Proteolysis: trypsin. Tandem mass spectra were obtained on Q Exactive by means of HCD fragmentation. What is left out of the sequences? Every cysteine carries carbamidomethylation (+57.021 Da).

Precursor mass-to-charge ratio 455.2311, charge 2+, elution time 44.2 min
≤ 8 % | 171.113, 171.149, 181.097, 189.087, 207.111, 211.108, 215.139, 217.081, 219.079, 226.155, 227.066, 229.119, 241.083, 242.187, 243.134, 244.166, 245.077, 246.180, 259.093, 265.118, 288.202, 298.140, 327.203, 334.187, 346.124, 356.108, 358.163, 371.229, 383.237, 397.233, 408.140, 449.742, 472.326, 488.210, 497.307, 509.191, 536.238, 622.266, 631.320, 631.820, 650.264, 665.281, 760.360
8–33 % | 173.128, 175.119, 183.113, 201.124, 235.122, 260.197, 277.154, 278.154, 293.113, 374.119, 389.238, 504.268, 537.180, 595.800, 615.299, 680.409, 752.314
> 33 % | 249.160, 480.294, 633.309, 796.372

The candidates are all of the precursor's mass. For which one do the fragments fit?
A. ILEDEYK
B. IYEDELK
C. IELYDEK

Final answer: B, IYEDELK.

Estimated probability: 99%
Assigned peaks:
internal-EL-CO: 215.139
internal-ED-CO: 217.081
internal-ED-H2O: 227.066
y2-H2O: 242.187
internal-EL: 243.134
internal-ED: 245.077
a2: 249.160
y2: 260.197
internal-YE-CO: 265.118
b2: 277.154
internal-YE: 293.113
internal-EDE-H2O: 356.108
internal-DEL: 358.163
y3-H2O: 371.229
internal-EDE: 374.119
y3: 389.238
internal-YED: 408.140
y4: 504.268
internal-YEDE: 537.180
y5-H2O: 615.299
y5: 633.309
b5: 650.264
y6: 796.372